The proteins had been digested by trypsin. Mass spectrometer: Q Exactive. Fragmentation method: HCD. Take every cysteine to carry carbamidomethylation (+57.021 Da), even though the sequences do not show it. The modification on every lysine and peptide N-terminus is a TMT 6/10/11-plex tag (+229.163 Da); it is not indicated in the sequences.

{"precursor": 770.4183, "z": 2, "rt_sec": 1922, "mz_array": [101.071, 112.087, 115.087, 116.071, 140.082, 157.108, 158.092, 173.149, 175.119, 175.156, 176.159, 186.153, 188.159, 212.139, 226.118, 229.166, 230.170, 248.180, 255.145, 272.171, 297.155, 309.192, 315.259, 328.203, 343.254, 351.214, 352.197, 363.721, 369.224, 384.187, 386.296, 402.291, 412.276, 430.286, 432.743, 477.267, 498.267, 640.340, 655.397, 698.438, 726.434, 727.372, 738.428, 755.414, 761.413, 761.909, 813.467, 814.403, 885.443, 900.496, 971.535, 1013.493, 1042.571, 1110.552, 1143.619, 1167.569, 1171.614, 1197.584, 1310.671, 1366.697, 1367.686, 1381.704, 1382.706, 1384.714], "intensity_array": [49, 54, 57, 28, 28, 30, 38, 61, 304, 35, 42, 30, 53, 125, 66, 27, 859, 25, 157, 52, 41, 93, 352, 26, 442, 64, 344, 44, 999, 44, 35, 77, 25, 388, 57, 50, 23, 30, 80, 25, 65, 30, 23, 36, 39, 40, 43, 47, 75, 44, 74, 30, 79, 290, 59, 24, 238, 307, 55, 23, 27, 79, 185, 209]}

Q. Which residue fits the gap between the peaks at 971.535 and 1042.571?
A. The separation is 71.036, consistent with alanine (A) at residue mass 71.037.

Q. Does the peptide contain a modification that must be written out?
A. No, nothing to report.

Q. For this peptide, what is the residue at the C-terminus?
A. Arginine [R].

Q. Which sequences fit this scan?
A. ISPQASSAAEPPR
Reliability: 0.99
Next best: none found

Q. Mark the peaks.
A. 101.07 (imm(Q)), 112.09 (imm(R-NH3)), 157.11 (y1-H2O), 158.09 (y1-NH3), 175.12 (y1), 226.12 (internal-PQ), 230.17 (tag ion), 255.15 (y2-NH3), 272.17 (y2), 297.16 (internal-PQA), 315.26 (a1), 343.25 (b1), 351.21 (y3-H2O), 352.20 (y3-NH3), 369.22 (y3), 384.19 (internal-SPQA), 402.29 (a2), 412.28 (b2-H2O), 430.29 (b2), 498.27 (y4), 640.34 (y6), 655.40 (b4), 698.44 (a5), 726.43 (b5), 727.37 (y7), 761.41 (precursor-H2O++), 761.91 (precursor-NH3++), 813.47 (b6), 814.40 (y8), 885.44 (y9), 900.50 (b7), 971.54 (b8), 1013.49 (y10), 1042.57 (b9), 1110.55 (y11), 1143.62 (a10), 1171.61 (b10), 1197.58 (y12)

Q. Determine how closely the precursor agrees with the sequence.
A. Theoretical m/z = 770.4201, thus error = -2.3 ppm.

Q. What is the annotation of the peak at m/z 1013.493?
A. The peak at m/z 1013.493 belongs to y10, i.e. the last 10 residues (QASSAAEPPR), charge 1+.

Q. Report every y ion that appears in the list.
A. y1, y2, y3, y4, y6, y7, y8, y9, y10, y11 and y12.

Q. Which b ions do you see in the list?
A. b1, b2, b4, b5, b6, b7, b8, b9 and b10.